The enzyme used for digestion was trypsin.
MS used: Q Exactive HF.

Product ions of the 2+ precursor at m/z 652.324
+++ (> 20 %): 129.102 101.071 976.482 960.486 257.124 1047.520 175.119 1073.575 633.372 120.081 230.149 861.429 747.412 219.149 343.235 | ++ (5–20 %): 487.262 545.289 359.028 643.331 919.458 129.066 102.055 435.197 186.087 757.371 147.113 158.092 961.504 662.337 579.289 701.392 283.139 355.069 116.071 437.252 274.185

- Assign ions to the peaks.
  a2 = 101.07, b2 = 129.07, y1-17 = 158.09, y1 = 175.12, internal GQ = 186.09, b3 = 257.12, y2 = 274.19, y3 = 437.25, y11-18^2 = 579.29, y5 = 633.37, y6 = 747.41, y8 = 919.46, y9 = 976.48, y10 = 1047.52

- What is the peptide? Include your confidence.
  AGQAGGDNPVYVR [very high, 99%]

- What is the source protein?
  GH26 domain-containing protein (FRAAL0656, Q0RSX4), residues 387 to 399.

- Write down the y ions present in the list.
  y1, y2, y3, y5, y6, y8, y9 and y10.

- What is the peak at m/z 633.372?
  m/z 633.372 is due to y5, that is, the last 5 residues (PVYVR), charge 1+.

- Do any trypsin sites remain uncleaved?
  Missed sites: 0.